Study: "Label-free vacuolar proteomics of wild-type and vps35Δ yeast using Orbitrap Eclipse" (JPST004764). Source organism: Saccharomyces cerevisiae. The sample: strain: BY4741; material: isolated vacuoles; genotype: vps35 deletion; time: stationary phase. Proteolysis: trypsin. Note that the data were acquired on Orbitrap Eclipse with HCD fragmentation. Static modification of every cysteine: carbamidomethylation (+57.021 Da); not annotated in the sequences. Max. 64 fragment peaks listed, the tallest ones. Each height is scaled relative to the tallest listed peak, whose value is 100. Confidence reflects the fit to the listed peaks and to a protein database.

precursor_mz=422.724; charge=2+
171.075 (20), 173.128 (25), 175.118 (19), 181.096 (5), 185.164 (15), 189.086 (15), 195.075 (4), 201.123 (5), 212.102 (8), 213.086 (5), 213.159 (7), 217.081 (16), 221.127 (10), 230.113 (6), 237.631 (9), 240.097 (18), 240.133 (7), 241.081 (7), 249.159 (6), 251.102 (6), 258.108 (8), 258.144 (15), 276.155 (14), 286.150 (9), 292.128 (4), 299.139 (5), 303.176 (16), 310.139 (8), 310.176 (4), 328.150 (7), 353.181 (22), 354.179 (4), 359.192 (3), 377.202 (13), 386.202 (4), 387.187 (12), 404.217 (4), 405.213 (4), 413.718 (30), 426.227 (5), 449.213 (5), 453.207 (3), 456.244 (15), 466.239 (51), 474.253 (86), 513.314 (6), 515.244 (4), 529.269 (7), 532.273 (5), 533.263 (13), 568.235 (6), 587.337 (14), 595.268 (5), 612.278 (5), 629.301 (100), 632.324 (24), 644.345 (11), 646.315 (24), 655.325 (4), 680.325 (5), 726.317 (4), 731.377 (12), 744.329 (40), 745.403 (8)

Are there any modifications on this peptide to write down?
No modifications to list.

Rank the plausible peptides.
1) QEIPTEK - secure, 98%

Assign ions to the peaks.
* 230.11 = a2
* 237.63 = y4(2+)
* 240.10 = b2-H2O
* 241.08 = b2-NH3
* 258.11 = b2
* 258.14 = y2-H2O
* 276.16 = y2
* 310.14 = PTE-H2O internal
* 328.15 = PTE internal
* 353.18 = b3-H2O
* 359.19 = y3-H2O
* 377.20 = y3
* 413.72 = prec-H2O(2+)
* 456.24 = y4-H2O
* 474.25 = y4
* 587.34 = y5
* 680.33 = b6-H2O